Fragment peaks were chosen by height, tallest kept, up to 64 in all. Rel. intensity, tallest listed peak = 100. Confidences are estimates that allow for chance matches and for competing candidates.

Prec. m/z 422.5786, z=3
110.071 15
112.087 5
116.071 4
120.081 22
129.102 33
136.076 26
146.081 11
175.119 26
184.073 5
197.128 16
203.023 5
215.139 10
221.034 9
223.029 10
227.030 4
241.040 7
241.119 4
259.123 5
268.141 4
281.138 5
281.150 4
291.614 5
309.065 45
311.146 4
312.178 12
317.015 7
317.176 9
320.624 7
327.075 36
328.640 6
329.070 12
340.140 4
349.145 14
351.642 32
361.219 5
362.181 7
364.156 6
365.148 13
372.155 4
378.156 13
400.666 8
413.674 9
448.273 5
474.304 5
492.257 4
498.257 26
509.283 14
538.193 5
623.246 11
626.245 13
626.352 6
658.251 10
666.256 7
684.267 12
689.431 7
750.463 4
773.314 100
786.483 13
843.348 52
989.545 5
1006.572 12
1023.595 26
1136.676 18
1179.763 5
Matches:
- ELQRIKWHR (0.99)
Mods: none
Elemental formula: C57H92N20O13
Monoisotopic mass: 1264.7153 Da
Error: -1.0 ppm
Bonds covered: 7 of 8
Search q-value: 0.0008
Protein: Cytohesin-4 (CYTH4, Q9UIA0)
Species: Homo sapiens
Measured neutral mass: 1264.714 Da
Annotation: {"110.071": "imm(H)", "112.087": "imm(R-NH3)", "175.119": "y1", "215.139": "a2", "241.119": "y3-NH3++", "312.178": "y2", "448.273": "y6++", "498.257": "y3", "509.283": "b4-H2O", "626.352": "y4", "750.463": "b6-H2O", "1006.572": "y7-NH3", "1023.595": "y7", "1136.676": "y8"}

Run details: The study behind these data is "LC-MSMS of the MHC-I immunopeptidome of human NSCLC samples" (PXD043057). Sample source (organism): Homo sapiens. Sample details: material: lung tumor tissue; clinical group: non-small cell lung carcinoma; extract: MHC class I immunoprecipitation (W6/32), eluted peptides. The peptides under study were measured in the absence of a protease digestion step. Recorded on orbitrap.